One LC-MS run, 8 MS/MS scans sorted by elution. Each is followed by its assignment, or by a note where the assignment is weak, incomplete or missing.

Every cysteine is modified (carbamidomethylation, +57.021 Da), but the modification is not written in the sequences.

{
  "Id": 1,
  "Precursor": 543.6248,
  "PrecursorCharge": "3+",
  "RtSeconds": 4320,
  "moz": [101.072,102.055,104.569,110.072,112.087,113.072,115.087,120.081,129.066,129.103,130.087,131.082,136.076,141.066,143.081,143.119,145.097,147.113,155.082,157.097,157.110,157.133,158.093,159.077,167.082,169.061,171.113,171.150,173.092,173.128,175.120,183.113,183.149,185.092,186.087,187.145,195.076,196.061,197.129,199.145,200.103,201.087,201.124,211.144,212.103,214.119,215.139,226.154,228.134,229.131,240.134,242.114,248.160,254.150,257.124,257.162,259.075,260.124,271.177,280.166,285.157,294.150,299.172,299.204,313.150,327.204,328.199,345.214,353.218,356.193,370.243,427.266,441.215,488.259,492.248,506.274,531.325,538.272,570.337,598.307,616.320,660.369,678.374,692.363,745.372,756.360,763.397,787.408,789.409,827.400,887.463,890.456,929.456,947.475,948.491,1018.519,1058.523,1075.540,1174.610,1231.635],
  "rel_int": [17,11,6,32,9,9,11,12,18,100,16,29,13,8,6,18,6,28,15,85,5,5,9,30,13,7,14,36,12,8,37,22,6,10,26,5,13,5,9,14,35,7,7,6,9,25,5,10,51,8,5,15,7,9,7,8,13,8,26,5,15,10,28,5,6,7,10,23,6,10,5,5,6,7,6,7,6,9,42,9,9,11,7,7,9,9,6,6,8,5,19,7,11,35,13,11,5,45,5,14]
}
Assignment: VGAAVGVGAGTEERVEK
Probability: 0.99
Modifications: none | Elemental formula: C68H117N21O25 | Measured neutral mass: 1627.853 Da
Peak labels: a2 at 129.103, b2 at 157.097, b3 at 228.134, y10 at 1075.540, int(GAA) at 200.103, y8 at 947.475, y1 at 147.113, b4 at 299.172, int(GAG) at 186.087, a4 at 271.177, int(GVG) at 214.119, y1-NH3 at 130.087, int(GVGA) at 285.157, y12 at 1231.635, y5 at 660.369, y9 at 1018.519, imm. E at 102.055, y12²⁺ at 616.320, imm. R-NH3 at 112.087, y10²⁺ at 538.272, y6 at 789.409, y4-H2O²⁺ at 257.162, y14-H2O²⁺ at 692.363, y7 at 890.456, int(AVGV) at 327.204, y4 at 531.325, y11 at 1174.610, y10-NH3 at 1058.523

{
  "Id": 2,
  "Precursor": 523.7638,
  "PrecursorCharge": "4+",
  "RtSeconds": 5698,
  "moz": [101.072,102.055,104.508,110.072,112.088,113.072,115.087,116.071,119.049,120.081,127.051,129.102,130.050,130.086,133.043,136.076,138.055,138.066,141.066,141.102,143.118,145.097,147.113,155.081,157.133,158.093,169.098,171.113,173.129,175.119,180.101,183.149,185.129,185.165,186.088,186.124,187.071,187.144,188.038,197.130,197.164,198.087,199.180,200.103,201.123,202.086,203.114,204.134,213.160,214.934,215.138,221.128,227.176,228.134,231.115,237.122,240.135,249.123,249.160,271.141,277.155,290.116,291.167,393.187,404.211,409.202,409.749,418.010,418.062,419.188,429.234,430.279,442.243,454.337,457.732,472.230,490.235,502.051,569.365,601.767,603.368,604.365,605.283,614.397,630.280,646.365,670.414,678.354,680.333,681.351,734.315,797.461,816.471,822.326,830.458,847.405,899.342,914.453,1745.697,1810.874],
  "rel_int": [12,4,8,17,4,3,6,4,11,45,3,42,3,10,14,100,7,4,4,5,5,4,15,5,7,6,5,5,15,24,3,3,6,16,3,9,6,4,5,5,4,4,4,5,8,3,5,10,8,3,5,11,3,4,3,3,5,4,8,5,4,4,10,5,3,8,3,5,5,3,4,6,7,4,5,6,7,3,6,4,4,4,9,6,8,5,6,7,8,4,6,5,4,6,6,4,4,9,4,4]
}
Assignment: KIIVDTYGGACPHGGGAFSGK
Probability: 0.99
Modifications: only the fixed ones | Elemental formula: C92H142N26O28S | Measured neutral mass: 2091.026 Da
Peak labels: imm. Y at 136.076, imm. F at 120.081, y1-H2O at 129.102, imm. H at 110.072, y1 at 147.113, imm. C(cam) at 133.043, y1-NH3 at 130.086, y2 at 204.134, y3 at 291.167, y10 at 914.453, y2-H2O at 186.124, y9²⁺ at 409.202, y14²⁺ at 630.280, y8 at 680.333, b6 at 670.414, b5 at 569.365, y10²⁺ at 457.732, y13²⁺ at 601.767, int(IVDT) at 429.234, b4 at 454.337, int(GGA) at 186.088

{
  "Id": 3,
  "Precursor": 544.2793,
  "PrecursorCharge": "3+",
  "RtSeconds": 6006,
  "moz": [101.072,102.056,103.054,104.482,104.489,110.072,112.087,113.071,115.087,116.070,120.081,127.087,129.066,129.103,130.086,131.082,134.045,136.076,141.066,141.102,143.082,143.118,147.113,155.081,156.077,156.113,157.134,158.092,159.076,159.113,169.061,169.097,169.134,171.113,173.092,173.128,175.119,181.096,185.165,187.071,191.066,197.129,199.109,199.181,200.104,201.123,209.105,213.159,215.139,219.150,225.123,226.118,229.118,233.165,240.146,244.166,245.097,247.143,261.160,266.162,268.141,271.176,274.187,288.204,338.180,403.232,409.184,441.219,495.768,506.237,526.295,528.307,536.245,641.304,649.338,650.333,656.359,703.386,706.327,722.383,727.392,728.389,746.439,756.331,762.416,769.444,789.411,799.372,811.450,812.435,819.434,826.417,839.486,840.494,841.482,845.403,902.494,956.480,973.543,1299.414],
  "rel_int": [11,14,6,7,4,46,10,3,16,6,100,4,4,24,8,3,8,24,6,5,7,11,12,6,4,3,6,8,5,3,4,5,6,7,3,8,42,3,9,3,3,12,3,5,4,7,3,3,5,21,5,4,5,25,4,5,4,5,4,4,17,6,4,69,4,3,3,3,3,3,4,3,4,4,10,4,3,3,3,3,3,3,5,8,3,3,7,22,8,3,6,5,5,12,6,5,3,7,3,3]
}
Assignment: RYDTIIIDEAHER
Probability: 0.99
Modifications: none | Elemental formula: C70H111N21O24 | Measured neutral mass: 1629.816 Da
Peak labels: imm. H at 110.072, y1 at 175.119, imm. Y at 136.076, imm. E at 102.056, imm. R-NH3 at 112.087, b5 at 649.338, y6 at 756.331, y1-NH3 at 158.092, y5 at 641.304, b4 at 536.245, b6 at 762.416, b8²⁺ at 495.768, y3 at 441.219

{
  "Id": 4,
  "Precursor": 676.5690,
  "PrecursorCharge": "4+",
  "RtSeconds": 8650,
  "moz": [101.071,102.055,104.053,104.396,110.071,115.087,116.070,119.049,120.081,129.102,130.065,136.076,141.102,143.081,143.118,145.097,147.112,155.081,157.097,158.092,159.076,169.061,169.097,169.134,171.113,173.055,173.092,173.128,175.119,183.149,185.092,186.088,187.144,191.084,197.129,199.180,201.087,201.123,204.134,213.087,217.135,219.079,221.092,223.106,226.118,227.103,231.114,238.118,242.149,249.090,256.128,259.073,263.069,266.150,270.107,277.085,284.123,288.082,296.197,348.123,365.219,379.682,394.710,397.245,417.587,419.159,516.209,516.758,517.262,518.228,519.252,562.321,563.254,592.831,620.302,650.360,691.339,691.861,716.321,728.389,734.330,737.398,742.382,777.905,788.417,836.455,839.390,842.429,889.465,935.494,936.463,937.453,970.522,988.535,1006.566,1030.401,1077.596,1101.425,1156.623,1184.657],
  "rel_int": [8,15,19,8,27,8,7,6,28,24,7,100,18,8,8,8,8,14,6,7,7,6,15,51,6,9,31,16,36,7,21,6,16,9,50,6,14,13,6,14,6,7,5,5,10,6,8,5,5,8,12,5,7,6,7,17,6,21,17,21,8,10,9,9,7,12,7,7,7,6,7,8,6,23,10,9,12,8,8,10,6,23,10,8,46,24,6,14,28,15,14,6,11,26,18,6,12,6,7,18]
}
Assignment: DGDAGPNTGGMGAYSPAPVVTPELHHR
Probability: 0.90
Modifications: none | Elemental formula: C115H175N35O39S | Measured neutral mass: 2702.247 Da
Peak labels: imm. Y at 136.076, y6 at 788.417, y1 at 175.119, y7 at 889.465, imm. H at 110.071, y8 at 988.535, y10²⁺ at 592.831, b3 at 288.082, imm. M at 104.053, y10 at 1184.657, int(PVV) at 296.197, imm. E at 102.055, int(SPA) at 256.128, y8-H2O at 970.522, int(AGP) at 226.118, b2 at 173.055, int(PVVT) at 397.245, y6²⁺ at 394.710, y4 at 562.321, int(PAPV) at 365.219, y1-NH3 at 158.092, b12 at 1030.401, b13 at 1101.425, int(PAP) at 266.150, int(SPA-H2O) at 238.118
Likely interfering peptide: M[Oxidation]EAAVVSGIAFSR (2+, m/z 677.35): b2 at 277.085, b3 at 348.123, b4 at 419.159, b5 at 518.228, y6 at 650.360, y7 at 737.398, y10 at 1006.566

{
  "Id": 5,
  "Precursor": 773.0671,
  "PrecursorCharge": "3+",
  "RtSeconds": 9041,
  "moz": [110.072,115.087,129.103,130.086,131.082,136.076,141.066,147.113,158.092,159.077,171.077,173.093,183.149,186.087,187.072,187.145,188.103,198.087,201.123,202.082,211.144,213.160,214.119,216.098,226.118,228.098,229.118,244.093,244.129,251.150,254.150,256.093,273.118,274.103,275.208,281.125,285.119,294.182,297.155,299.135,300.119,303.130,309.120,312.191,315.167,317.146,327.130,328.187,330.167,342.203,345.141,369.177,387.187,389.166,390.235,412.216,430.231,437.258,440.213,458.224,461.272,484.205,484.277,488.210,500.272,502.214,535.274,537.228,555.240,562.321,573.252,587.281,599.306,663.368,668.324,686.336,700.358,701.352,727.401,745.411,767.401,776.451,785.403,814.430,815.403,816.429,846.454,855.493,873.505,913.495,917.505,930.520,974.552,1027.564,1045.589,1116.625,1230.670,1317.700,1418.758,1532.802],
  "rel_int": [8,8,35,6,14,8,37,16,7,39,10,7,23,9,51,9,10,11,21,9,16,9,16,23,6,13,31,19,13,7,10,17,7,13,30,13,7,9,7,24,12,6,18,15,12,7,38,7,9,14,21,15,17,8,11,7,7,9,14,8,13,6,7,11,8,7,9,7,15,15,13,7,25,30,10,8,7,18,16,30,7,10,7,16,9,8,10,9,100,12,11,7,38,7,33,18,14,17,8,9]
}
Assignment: no confident match
Measured neutral mass: 2316.179 Da

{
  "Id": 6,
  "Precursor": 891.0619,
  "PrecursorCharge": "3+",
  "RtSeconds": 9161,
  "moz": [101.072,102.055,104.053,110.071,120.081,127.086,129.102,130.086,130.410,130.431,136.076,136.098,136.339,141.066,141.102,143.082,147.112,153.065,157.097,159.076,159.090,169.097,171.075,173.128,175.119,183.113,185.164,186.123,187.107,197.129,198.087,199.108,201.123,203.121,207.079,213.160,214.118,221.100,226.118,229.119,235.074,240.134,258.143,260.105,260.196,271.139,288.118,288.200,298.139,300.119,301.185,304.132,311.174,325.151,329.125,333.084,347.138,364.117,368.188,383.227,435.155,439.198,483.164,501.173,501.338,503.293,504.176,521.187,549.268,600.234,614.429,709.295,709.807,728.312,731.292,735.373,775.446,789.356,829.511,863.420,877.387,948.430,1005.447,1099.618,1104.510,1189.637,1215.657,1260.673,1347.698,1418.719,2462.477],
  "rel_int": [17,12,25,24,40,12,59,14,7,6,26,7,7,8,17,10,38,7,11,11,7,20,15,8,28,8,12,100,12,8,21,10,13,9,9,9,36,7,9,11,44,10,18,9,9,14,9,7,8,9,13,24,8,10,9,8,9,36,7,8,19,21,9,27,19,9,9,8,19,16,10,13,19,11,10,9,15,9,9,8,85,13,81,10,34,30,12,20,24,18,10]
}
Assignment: NVGSFDKGDDSVGTGMVGAPACGDVMK
Probability: 0.90
Modifications: only the fixed ones | Elemental formula: C109H175N31O41S3 | Measured neutral mass: 2670.164 Da
Peak labels: a2 at 186.123, y8 at 877.387, y10 at 1005.447, y1-H2O at 129.102, imm. F at 120.081, y1 at 147.112, b2 at 214.118, y11 at 1104.510, int(PACGD) at 501.173, imm. M at 104.053, y8²⁺ at 439.198, y5 at 549.268, b15-H2O²⁺ at 709.807, int(VGT) at 258.143, y1-NH3 at 130.086, b3 at 271.139, y9 at 948.430, y6 at 709.295, int(APA) at 240.134, int(GTGM) at 347.138, int(GAP) at 226.118, int(PAC) at 329.125, int(CGD) at 333.084

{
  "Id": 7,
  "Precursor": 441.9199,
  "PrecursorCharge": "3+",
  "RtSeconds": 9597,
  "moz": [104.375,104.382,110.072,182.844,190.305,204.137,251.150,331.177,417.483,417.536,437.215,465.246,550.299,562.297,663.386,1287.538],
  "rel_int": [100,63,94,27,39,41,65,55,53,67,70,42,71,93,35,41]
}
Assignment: HLDAILVPGGFGK
Probability: 0.99
Modifications: none | Elemental formula: C62H98N16O16 | Measured neutral mass: 1322.738 Da
Peak labels: imm. H at 110.072, y6 at 562.297, b5 at 550.299, b4 at 437.215, b2 at 251.150, y5 at 465.246, y2 at 204.137, b6 at 663.386

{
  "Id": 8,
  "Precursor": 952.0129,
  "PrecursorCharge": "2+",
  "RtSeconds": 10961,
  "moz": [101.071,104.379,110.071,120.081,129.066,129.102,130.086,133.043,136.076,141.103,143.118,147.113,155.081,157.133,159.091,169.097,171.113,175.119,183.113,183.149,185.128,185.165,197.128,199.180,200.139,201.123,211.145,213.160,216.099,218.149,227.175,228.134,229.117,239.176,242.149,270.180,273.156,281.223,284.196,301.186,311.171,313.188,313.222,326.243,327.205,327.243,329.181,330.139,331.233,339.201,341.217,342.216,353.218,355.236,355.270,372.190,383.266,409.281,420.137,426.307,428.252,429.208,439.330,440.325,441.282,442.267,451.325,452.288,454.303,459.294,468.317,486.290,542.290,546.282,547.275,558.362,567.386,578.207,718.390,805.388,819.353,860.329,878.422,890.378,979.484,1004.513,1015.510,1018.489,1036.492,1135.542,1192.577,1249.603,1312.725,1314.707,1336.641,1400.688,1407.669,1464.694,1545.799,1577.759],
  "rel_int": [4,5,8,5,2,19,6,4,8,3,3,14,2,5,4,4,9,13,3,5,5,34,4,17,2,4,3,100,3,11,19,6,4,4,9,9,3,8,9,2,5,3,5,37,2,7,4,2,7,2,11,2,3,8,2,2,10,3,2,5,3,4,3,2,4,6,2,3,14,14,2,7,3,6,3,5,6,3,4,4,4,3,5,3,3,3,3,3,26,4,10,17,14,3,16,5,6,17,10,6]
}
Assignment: VLILGASGGVGTCCVQLAK
Probability: 0.99
Modifications: only the fixed ones | Elemental formula: C81H143N23O25S2 | Measured neutral mass: 1902.011 Da
Peak labels: b2 at 213.160, b3 at 326.243, a2 at 185.165, y9 at 1036.492, int(LI) at 227.175, y1-H2O at 129.102, int(LI-CO) at 199.180, y12 at 1249.603, y15 at 1464.694, y13 at 1336.641, y1 at 147.113, y4 at 459.294, int(VQL) at 341.217, y2 at 218.149, y11 at 1192.577, int(LG) at 171.113, int(QL) at 242.149, int(ILG) at 284.196, int(ILGA) at 355.236, y3 at 331.233, int(VQ) at 228.134, y14 at 1407.669, y1-NH3 at 130.086, y4-NH3 at 442.267, b6 at 567.386, y7 at 878.422, int(LA) at 185.128, y5 at 558.362, y3-H2O at 313.222, int(LA-CO) at 157.133, y6 at 718.390, y2-NH3 at 201.123, imm. C(cam) at 133.043, y4-H2O at 441.282, imm. Q at 101.071, int(LGAS) at 329.181, int(QLA) at 313.188, int(LG-CO) at 143.118, b4 at 439.330, int(GAS) at 216.099, y9-H2O at 1018.489, int(GA) at 129.066, int(CCV) at 420.137, y2-H2O at 200.139

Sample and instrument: Species sampled: Bordetella bronchiseptica. Recorded for this sample: material: cells; medium: Stainer-Scholte medium. The peptides come from proteins digested with trypsin. Spectrometer: Q Exactive.